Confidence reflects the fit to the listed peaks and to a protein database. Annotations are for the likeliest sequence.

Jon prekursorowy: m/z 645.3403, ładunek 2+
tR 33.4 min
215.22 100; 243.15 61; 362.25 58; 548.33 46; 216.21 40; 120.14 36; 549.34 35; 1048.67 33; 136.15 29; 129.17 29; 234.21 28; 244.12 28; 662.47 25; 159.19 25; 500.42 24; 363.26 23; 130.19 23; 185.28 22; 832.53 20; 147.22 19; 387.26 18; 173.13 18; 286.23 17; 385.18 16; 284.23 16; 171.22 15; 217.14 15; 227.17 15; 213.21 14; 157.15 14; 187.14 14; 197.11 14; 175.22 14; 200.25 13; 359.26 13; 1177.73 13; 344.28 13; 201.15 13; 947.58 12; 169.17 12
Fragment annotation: {"y1 +K": 147.22, "y2 +S": 234.21, "y4 +GA": 362.25, "y5 +W": 548.33, "b2 +IE": 243.15, "b3 +T": 344.28, "y1-H2O": 129.17, "a2": 215.22, "imm. W": 159.19}
Assignment: IETDGLLWGASK
Confidence: almost certain
PTMs: none; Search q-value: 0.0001; Protein match: Probable elongation factor 1-delta isoform X1 (409015, A0A7M7IGZ1); Order taken from the database: I1-E2, D4-L7, G9-A10

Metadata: Material from Apis mellifera was analysed. Sample conditions: material: hemocytes; extract: cell-surface tryptic shaving peptides. Peptides were generated by digestion with trypsin. The instrument was Orbitrap Exploris 240, and the fragmentation method was HCD. Expect fragment mass errors of up to 0.5 m/z.